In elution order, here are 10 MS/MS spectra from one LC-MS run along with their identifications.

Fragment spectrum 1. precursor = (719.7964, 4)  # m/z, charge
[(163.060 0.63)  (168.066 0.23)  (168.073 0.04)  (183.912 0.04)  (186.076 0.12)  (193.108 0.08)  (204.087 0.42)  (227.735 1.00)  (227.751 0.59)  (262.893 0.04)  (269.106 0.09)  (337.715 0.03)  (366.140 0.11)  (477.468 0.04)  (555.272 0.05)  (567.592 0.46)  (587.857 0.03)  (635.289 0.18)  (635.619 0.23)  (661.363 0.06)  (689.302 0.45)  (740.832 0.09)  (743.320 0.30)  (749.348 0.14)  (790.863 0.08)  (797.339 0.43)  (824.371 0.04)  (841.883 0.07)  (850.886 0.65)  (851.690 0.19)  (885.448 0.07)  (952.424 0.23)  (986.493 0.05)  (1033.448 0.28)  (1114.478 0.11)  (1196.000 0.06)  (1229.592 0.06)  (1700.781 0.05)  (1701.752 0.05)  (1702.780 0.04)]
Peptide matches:
1. HMN[Glycan:HexNAc2Hex6]ETSHTQGSLR [0.90]
Marked peaks:
168.07 HexNAc-2H2O
186.08 HexNAc-H2O
204.09 HexNAc
269.11 b2
366.14 HexHexNAc
567.59 Y1+++
635.29 Y2+++
635.62 Y2+++ 13C
661.36 y6
689.30 Y3+++
743.32 Y4+++
749.35 Y0++
797.34 Y5+++
850.89 Y1++
885.45 y8
952.42 Y2++
986.49 y9
1033.45 Y3++
1114.48 Y4++
1229.59 y11
1700.78 Y1

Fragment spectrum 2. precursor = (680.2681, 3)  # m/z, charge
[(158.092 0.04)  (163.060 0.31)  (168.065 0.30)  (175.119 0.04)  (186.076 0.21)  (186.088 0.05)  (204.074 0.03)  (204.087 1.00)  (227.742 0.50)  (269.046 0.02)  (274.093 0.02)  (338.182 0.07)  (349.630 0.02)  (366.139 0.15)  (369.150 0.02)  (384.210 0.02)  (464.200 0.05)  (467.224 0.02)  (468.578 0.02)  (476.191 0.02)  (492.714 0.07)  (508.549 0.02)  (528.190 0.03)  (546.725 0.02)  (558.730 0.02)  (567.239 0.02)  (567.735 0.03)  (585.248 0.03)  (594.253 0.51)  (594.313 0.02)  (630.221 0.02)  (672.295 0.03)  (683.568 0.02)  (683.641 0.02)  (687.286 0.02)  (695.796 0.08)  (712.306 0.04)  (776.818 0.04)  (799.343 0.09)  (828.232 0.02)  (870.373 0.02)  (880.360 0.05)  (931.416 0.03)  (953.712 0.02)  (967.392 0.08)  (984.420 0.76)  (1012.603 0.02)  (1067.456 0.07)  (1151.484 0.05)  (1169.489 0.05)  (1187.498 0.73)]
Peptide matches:
1. N[Glycan:HexNAc2Hex4]ASNMEYR [0.90]
Marked peaks:
158.09 a2
168.07 HexNAc-2H2O
175.12 y1
186.08 HexNAc-H2O
186.09 b2
204.09 HexNAc
338.18 y2
366.14 HexHexNAc
369.15 b4-H2O
464.20 Y2+++
467.22 y3
492.71 Y0++
528.19 Hex2HexNAc
594.25 Y1++
630.22 b6-NH3
695.80 Y2++
712.31 y5
776.82 Y3++
799.34 y6
870.37 y7
984.42 Y0
1187.50 Y1

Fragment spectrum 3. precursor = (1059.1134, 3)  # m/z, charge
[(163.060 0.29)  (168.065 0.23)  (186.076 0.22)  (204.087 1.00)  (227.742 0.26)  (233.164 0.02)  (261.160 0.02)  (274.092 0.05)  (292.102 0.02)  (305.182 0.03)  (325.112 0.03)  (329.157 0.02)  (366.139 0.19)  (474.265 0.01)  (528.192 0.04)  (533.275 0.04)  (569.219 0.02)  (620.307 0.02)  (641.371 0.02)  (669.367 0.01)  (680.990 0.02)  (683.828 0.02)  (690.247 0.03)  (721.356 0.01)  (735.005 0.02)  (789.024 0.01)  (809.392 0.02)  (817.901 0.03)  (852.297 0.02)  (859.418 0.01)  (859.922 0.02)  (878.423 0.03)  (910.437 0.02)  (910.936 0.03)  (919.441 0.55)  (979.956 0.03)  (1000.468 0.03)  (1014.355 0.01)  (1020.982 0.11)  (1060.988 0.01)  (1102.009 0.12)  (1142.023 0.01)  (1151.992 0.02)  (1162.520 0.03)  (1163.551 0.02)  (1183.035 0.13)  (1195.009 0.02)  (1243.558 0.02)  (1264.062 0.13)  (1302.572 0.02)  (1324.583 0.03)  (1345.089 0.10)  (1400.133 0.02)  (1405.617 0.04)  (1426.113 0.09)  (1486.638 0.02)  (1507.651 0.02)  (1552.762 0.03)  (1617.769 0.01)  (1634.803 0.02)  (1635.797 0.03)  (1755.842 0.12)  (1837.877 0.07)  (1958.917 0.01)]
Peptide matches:
1. RGDLNINM[Oxidation]TSPMGTK, glycosylated (about 1525 Da of glycan, composition uncertain) [0.90]
Marked peaks:
168.07 HexNAc-2H2O
186.08 HexNAc-H2O
204.09 HexNAc
305.18 y3
329.16 b3
366.14 HexHexNAc
528.19 Hex2HexNAc
533.28 y5
620.31 y6
641.37 a6
669.37 b6
721.36 y7
735.01 Y2+Fuc+++
1000.47 Y1+Fuc++
1102.01 Y2+Fuc++

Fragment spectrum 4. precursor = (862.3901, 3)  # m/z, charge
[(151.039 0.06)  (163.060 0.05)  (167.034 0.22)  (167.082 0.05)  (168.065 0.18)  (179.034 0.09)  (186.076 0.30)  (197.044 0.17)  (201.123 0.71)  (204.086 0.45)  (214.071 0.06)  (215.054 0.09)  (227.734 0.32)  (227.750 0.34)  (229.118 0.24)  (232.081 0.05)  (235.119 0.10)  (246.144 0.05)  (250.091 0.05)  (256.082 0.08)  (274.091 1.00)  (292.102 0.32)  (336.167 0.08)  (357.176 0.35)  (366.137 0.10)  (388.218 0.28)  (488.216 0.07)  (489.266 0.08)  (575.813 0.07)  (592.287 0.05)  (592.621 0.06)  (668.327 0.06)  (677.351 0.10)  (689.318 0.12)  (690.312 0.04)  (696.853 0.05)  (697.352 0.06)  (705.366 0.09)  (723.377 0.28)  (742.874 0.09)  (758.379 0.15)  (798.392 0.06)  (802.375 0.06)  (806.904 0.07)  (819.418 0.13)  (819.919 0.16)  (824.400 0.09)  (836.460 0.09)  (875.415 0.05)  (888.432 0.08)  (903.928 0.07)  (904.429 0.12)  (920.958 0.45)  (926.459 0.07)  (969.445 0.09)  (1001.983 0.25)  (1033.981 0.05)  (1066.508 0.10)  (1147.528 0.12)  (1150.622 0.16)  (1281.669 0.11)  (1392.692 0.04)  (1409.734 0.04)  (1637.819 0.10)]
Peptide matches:
1. DIQMGSAVLPHTPGSK + O-linked sugar of composition HexNAc1Hex1NeuAc2 (+947.323 Da) (site open) [0.90]
Marked peaks:
168.07 HexNAc-2H2O
186.08 HexNAc-H2O
201.12 a2
204.09 HexNAc
229.12 b2
235.12 int PH
274.09 NeuAc-H2O
292.10 NeuAc
336.17 int PHT
357.18 b3
366.14 HexHexNAc
388.22 y4
488.22 b4
489.27 y5
575.81 y12++
696.85 y14-NH3++
697.35 y14-NH3++ 13C
705.37 y14++
723.38 y7
802.38 b8
819.42 Y0++
819.92 Y0++ 13C
836.46 y8
920.96 Y1++
1150.62 y12
1281.67 y13
1392.69 y14-NH3
1637.82 Y0

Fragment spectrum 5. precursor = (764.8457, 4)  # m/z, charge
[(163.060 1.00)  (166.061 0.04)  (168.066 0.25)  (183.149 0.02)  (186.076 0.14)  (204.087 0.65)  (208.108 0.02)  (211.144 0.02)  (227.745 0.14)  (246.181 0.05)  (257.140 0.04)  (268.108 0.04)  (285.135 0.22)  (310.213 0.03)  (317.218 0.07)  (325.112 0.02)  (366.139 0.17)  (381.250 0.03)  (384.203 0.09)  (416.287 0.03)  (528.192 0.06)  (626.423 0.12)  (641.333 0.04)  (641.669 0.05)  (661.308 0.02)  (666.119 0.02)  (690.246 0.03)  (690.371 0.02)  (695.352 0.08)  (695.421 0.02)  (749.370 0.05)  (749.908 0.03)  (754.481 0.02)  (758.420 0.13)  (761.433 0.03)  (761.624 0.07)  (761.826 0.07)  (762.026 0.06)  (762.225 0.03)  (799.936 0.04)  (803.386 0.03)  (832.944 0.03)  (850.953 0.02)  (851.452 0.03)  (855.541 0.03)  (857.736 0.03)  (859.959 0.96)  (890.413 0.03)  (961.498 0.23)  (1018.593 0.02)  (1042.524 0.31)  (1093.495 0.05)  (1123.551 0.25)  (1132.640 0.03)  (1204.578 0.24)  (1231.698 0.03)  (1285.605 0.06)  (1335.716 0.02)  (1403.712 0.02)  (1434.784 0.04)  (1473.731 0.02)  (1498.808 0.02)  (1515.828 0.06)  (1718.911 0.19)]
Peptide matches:
1. FHVN[Glycan:HexNAc2Hex7]YTQPLVAVK [0.90]
Marked peaks:
168.07 HexNAc-2H2O
183.15 int PL-CO
186.08 HexNAc-H2O
204.09 HexNAc
211.14 int PL
246.18 y2
257.14 a2
285.14 b2
310.21 int PLV
317.22 y3
366.14 HexHexNAc
381.25 int PLVA
384.20 b3
416.29 y4
528.19 Hex2HexNAc
626.42 y6
641.33 Y2+++
641.67 Y2+++ 13C
661.31 b5
695.35 Y3+++
749.37 Y4+++
754.48 y7
758.42 Y0++
803.39 Y5+++
859.96 Y1++
890.41 b7
961.50 Y2++
1018.59 y9
1042.52 Y3++
1123.55 Y4++
1132.64 y10
1204.58 Y5++
1231.70 y11
1515.83 Y0
1718.91 Y1

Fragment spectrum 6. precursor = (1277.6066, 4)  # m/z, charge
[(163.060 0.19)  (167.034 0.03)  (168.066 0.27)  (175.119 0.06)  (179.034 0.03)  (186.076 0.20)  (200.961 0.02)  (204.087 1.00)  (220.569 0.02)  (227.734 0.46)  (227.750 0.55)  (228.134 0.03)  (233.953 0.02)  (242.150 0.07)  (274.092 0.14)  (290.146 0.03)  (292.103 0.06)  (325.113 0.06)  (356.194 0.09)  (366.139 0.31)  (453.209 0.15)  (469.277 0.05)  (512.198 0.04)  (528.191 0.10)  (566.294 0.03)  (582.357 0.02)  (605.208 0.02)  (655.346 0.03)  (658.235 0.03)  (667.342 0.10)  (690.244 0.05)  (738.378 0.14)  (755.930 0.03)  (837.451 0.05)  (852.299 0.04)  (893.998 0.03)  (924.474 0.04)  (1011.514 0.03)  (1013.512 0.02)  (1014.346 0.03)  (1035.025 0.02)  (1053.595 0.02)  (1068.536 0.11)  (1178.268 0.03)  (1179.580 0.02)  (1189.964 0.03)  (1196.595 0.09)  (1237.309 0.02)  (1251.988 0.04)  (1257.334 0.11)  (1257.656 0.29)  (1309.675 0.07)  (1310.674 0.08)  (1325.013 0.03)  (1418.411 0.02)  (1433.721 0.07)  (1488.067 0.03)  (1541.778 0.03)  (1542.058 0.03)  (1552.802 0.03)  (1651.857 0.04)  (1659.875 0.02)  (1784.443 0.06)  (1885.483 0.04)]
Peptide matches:
1. IQNILSEKPSVTTVYINNGSVLQGSSVATIYDR carrying about 1541 Da of N-glycan of unsettled composition [0.90]
Marked peaks:
168.07 HexNAc-2H2O
175.12 y1
186.08 HexNAc-H2O
204.09 HexNAc
228.13 int NI
242.15 b2
290.15 y2
356.19 b3
366.14 HexHexNAc
453.21 y3
469.28 b4
528.19 Hex2HexNAc
566.29 y4
582.36 b5
655.35 y12++
667.34 y5
738.38 y6
755.93 b14++
837.45 y7
894.00 b16++
924.47 y8
1011.51 y9
1068.54 y10
1196.60 y11
1257.33 Y1+++
1309.68 y12
1310.67 y12 13C
1325.01 Y2+++
1552.80 y15
1885.48 Y1++

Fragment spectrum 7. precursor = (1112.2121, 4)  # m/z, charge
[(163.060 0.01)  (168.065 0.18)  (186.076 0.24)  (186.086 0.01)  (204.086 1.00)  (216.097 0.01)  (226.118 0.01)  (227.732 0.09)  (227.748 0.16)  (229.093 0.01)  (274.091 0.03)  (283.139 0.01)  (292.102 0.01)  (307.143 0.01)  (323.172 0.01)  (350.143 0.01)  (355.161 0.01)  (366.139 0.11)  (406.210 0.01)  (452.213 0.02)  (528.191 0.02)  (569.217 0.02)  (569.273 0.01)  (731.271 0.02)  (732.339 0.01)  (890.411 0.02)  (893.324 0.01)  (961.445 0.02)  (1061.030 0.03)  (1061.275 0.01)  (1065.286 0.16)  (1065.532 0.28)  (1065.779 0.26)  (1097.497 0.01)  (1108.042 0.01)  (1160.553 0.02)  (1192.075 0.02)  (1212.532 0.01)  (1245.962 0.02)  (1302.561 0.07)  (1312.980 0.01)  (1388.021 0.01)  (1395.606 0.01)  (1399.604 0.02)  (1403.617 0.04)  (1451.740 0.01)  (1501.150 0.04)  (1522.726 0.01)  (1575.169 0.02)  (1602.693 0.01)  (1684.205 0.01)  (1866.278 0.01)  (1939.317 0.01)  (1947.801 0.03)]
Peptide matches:
1. NNMDFSIC[Carbamidomethyl]ISNVTPEDAGTYYC[Carbamidomethyl]VK carrying about 1648 Da of N-glycan of unsettled composition [0.90]
Marked peaks:
168.07 HexNAc-2H2O
186.08 HexNAc-H2O
204.09 HexNAc
229.09 b2
366.14 HexHexNAc
406.21 y3
528.19 Hex2HexNAc
569.27 y4
732.34 y5
890.41 y7
961.45 y8
1302.56 y11
1395.61 b12
1399.60 Y0++
1403.62 y12
1501.15 Y1++
1602.69 Y2++
1947.80 b18-H2O

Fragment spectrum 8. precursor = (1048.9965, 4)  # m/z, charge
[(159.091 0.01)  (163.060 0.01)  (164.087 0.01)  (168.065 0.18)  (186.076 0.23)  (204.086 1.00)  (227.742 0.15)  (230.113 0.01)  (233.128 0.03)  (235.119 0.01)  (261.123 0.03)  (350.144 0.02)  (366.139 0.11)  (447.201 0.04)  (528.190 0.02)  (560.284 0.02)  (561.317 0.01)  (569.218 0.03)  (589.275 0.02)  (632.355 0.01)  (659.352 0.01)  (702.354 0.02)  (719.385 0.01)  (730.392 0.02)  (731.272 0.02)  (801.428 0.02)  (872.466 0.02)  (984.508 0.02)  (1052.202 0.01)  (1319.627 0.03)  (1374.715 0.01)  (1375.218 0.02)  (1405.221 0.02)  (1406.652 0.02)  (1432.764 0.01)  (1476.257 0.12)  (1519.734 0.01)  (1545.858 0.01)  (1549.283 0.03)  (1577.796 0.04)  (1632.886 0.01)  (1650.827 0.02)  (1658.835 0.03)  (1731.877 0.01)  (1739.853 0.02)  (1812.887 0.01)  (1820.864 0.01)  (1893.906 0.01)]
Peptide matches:
1. AAPYWIVAPHNLVLSPGEN[Glycan:HexNAc4Hex3Fuc1]GTLIC[Carbamidomethyl]R [0.90]
Marked peaks:
159.09 immonium W
168.07 HexNAc-2H2O
186.08 HexNAc-H2O
204.09 HexNAc
233.13 int PY-CO
235.12 int PH
261.12 int PY
366.14 HexHexNAc
447.20 int PYW
528.19 Hex2HexNAc
560.28 int PYWI
561.32 y4
589.28 b5
659.35 int PYWIV
702.35 b6
719.39 y6
730.39 int PYWIVA
801.43 b7
872.47 b8
984.51 Y1+++
1052.20 Y2+++
1374.72 Y0++
1375.22 Y0++ 13C
1432.76 b13
1476.26 Y1++
1545.86 b14
1549.28 Y1+Fuc++
1577.80 Y2++
1632.89 b15
1650.83 Y2+Fuc++
1739.85 Y4++
1820.86 Y5++

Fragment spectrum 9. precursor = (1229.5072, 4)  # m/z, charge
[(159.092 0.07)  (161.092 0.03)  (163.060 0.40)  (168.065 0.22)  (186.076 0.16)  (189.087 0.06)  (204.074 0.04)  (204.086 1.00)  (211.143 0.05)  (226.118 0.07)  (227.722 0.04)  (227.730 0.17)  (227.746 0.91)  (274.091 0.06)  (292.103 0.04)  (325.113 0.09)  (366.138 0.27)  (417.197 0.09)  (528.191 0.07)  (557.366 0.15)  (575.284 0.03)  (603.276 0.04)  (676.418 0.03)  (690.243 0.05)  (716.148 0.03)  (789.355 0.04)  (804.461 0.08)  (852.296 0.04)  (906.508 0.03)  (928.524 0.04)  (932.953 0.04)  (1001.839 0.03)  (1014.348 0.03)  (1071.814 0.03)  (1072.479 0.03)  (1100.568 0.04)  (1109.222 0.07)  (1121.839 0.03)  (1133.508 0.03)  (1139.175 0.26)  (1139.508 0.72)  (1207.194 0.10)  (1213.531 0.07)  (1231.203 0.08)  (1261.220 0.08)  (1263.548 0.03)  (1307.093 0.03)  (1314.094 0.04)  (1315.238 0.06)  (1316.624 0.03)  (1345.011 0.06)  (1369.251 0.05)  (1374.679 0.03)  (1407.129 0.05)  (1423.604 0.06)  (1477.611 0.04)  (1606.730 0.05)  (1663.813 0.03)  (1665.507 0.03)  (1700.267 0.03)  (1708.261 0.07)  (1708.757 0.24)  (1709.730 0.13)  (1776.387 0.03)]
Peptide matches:
1. TSLDWWTTDTC[Carbamidomethyl]NMINGTDGDSFHPLISK plus an N-glycan near 1703 Da; its composition is open [0.90]
Marked peaks:
159.09 immonium W
161.09 a2
168.07 HexNAc-2H2O
186.08 HexNAc-H2O
189.09 b2
204.09 HexNAc
366.14 HexHexNAc
417.20 b4
528.19 Hex2HexNAc
557.37 y5
575.28 a5
603.28 b5
676.42 y6-H2O
789.36 b6
928.52 y8
1100.57 y10
1139.18 Y1+++
1139.51 Y1+++ 13C
1606.73 Y0++
1708.26 Y1++
1708.76 Y1++ 13C

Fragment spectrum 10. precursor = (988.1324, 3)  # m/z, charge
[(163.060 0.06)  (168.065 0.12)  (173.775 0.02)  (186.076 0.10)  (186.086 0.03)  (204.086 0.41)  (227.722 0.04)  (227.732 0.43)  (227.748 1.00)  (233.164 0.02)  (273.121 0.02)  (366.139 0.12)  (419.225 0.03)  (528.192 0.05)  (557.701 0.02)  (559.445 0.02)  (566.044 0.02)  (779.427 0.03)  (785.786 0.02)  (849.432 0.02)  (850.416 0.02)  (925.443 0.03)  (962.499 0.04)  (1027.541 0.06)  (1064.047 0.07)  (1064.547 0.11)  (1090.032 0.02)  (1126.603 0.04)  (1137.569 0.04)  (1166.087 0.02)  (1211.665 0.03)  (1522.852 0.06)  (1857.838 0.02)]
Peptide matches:
1. NASEPTLAITFGEGYLLK, glycosylated (about 1038 Da of glycan, composition uncertain) [0.90]
Marked peaks:
168.07 HexNAc-2H2O
186.08 HexNAc-H2O
186.09 b2
204.09 HexNAc
273.12 b3
366.14 HexHexNAc
419.23 int ITFG
528.19 Hex2HexNAc
779.43 y7
962.50 Y0++
1027.54 y9
1064.05 Y1++
1064.55 Y1++ 13C
1211.67 y11
1522.85 y14

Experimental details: Digested with trypsin. Fragmentation mode: HCD.